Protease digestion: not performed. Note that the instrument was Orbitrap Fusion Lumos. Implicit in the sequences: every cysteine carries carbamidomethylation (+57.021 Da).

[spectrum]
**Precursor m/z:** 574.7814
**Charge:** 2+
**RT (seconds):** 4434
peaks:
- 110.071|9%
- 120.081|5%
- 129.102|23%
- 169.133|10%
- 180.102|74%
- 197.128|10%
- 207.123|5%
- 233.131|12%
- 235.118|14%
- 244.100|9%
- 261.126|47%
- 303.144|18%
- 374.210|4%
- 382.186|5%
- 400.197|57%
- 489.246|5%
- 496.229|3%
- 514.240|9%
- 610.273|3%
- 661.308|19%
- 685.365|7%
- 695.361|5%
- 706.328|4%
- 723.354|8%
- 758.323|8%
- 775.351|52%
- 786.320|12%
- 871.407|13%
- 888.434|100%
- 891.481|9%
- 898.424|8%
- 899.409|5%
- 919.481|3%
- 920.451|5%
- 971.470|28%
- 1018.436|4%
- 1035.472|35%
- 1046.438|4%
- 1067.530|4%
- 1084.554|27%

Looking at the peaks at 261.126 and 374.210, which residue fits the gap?
The residue matching the gap of 113.084 is leucine or isoleucine (L/I), residue mass 113.084.

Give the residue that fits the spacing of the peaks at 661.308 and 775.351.
The residue mass of asparagine (N) is 114.043, which matches the gap of 114.043.

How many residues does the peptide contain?
9 residues in total.

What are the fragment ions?
y2 (303.144), y3 (400.197), y4 (514.240), y5 (661.308), y6 (775.351), y7 (888.434), y8 (1035.472), b2 (261.126), b3 (374.210), y3-H2O (382.186), y4-H2O (496.229), y6-NH3 (758.323), y7-NH3 (871.407), y8-CH4SO (971.470), y8-NH3 (1018.436), b2-CH4SO (197.128), b6-CH4SO (685.365), b8-CH4SO (919.481), a2 (233.131), PH-CO internal (207.123), PH internal (235.118), INFN internal (489.246), immonium H (110.071), immonium F (120.081)

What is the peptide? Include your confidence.
IM(+15.99)INFNPHF [0.99]

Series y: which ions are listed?
y2, y3, y4, y5, y6, y7 and y8.

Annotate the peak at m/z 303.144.
The ion at m/z 303.144 is y2, corresponding to the last 2 residues (HF), charge 1+.